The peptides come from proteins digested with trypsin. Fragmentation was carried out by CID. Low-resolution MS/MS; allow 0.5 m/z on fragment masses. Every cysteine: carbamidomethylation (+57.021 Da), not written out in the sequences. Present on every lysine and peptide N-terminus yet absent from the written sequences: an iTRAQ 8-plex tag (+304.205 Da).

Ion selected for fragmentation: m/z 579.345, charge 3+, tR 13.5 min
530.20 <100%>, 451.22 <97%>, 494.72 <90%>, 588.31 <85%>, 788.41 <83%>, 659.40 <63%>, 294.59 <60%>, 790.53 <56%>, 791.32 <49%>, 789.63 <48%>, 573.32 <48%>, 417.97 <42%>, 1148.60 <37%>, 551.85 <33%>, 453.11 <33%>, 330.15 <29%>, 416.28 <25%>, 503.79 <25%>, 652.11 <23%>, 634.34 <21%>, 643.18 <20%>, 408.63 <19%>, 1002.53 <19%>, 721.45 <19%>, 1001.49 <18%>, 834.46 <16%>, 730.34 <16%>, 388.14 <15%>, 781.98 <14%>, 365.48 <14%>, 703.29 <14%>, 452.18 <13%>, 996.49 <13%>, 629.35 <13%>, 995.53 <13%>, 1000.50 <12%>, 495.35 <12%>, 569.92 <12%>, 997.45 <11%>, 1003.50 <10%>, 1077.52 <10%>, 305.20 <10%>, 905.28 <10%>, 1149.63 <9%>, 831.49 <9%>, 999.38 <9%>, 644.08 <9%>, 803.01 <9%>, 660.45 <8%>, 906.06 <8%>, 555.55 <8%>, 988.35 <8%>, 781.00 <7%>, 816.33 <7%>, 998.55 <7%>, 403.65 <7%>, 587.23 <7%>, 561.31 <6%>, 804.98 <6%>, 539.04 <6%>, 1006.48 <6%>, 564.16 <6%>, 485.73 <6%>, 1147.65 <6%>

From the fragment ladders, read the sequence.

The precursor has m/z 579.345 and charge 3+, which gives a neutral mass of 1735.013 Da.

y series | from C-terminus | start H2O + H+ (19.018):
y1 451.22: +432.20 = K(+304.21)
y2 588.31: +137.09 = H
y3 659.40: +71.09 = A
y4 730.34: +70.94 = A
y5 831.49: +101.15 = T
From the final y ion to the whole peptide (MH+): 904.53 = unidentified residues

b ladder, read from the N-terminal end, beginning with a proton (1.007):
b ion 634.34: +633.33 = unidentified residues
b ion 721.45: +87.11 = S
b ion 834.46: +113.01 = L/I
b ion 1006.48: +172.02 = a gap, perhaps A + T, or D + G
b ion 1077.52: +71.04 = A
b ion 1148.60: +71.08 = A
Delta mass, final b ion to full peptide (MH+ minus water): 569.41 = a gap, perhaps H + K(+304.21)

The complement of y 831.49 lies 71.08 from b 834.46: A

The steps fix [633.33]SLATAAHK, where a mass stands for residues that they leave open. Read L as L or I.

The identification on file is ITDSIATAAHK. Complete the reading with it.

- [+304.2054]-ITD: calculated 633.364, observed 633.33
Peptide mass: 1735.009 Da (calculated).

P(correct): 0.99
Peak labels:
* 294.59 = y2++
* 330.15 = y3++
* 416.28 = y5++
* 417.97 = b5++
* 451.22 = y1+
* 452.18 = y1+ 13C
* 453.11 = b6++
* 494.72 = b7-H2O++
* 503.79 = b7++
* 530.20 = b8-H2O++
* 551.85 = y8++
* 573.32 = prec-H2O+++
* 588.31 = y2+
* 634.34 = b3+
* 643.18 = b10++
* 659.40 = y3+
* 660.45 = y3+ 13C
* 703.29 = b4-H2O+
* 721.45 = b4+
* 730.34 = y4+
* 831.49 = y5+
* 834.46 = b5+
* 1006.48 = b7+
* 1077.52 = b8+
* 1148.60 = b9+
* 1149.63 = b9+ 13C